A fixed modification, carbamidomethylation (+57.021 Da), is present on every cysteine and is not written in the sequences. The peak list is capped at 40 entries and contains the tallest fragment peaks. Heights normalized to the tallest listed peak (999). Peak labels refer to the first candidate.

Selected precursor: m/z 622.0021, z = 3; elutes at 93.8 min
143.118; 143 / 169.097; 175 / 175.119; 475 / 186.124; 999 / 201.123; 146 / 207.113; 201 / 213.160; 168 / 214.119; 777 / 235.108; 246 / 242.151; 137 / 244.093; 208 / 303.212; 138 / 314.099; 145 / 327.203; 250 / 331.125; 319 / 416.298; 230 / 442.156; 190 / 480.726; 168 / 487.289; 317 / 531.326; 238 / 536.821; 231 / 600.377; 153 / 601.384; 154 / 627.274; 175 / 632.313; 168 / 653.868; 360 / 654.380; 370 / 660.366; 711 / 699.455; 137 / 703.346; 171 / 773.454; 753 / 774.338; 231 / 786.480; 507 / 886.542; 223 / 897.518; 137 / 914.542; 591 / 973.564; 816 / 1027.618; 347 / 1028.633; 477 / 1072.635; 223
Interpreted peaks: y8 at 973.564, y6 at 773.454, y5 at 660.366, y1 at 175.119, y11 2+ at 653.868, b3 at 331.125, y8 2+ at 487.289, int SF at 235.108, y4 at 531.326, b7-H2O at 774.338, y9 2+ at 536.821, y3 at 416.298, y7 at 886.542, y9 at 1072.635, int DQ at 244.093, int SF-CO at 207.113, b4-NH3 at 442.156, b6-H2O at 627.274, int SL at 201.123, b3-NH3 at 314.099, y2 at 303.212
Suggested sequence: QSDQVSFVSLIEDLKR (confidence 99%)
Precursor mass error: +5.7 ppm
Intensity explained: 52%
Backbone bonds with an ion: 11 of 15
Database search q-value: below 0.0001
From protein: Kinectin (Ktn1, Q61595)
Position in protein: 789-804
Organism: Mus musculus
Neutral mass: 1862.984 Da

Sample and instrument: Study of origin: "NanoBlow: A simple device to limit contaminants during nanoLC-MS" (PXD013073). Biological source: Mus musculus. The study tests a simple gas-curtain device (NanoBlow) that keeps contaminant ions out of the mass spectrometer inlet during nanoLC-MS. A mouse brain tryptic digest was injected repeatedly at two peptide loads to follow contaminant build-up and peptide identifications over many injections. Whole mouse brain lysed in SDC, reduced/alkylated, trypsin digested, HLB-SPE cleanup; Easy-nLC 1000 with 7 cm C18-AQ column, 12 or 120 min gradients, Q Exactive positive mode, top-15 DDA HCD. Sample details: material: brain tryptic digest; dose: 100 ng peptide injected. The sample was digested using trypsin. MS2 spectra: HCD, acquired on Q Exactive.